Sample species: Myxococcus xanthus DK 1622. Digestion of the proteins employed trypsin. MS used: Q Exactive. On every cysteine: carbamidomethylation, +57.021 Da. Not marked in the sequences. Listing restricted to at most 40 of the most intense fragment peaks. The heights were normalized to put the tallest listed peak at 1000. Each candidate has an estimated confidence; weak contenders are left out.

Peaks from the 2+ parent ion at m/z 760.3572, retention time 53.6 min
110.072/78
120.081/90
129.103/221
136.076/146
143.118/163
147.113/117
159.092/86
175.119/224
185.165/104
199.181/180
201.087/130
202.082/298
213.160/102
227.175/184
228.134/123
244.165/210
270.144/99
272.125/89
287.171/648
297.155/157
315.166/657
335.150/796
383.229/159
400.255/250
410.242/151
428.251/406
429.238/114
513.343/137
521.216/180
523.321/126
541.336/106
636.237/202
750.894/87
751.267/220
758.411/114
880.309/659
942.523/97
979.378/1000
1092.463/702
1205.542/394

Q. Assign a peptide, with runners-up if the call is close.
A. SGGILLVEDDADCR (99%)

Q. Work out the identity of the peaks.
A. y1 (175.119); y2 (335.150); y4 (521.216); y5 (636.237); y6 (751.267); y7 (880.309); y8 (979.378); y9 (1092.463); y10 (1205.542); b3 (202.082); b4 (315.166); b5 (428.251); b6 (541.336); b4-H2O (297.155); b5-H2O (410.242); b6-H2O (523.321); a4 (287.171); a5 (400.255); a6 (513.343); int LV-CO (185.165); int IL-CO (199.181); int LV (213.160); int IL (227.175); int GGI (228.134)

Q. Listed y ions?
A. y1, y2, y4, y5, y6, y7, y8, y9 and y10.

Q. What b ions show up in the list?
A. b3, b4, b5 and b6.

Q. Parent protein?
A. histidine kinase (MXAN_3290, Q1D784), residues 401 to 414.

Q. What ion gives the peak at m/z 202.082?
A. The m/z 202.082 peak is b3, meaning the first 3 residues (SGG), charge 1+.